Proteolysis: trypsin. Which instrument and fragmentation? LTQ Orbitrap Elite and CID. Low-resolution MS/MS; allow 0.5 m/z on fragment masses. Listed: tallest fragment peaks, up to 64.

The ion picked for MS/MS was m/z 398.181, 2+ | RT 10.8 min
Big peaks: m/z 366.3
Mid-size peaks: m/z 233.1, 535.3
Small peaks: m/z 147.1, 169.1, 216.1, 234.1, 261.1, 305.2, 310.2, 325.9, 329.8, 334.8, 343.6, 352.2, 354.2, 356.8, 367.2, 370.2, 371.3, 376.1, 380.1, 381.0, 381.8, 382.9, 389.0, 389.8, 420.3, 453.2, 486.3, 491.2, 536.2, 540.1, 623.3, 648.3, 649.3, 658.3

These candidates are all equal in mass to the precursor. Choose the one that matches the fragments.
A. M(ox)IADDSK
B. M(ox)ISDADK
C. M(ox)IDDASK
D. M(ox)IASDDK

C, namely M(ox)IDDASK.

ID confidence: 0.99
Annotation: {"147.1": "y1", "233.1": "a2", "234.1": "y2", "261.1": "b2", "305.2": "y3", "389.0": "parent-18^2+", "420.3": "y4", "491.2": "b4", "535.3": "y5", "536.2": "y5 M+1", "648.3": "y6"}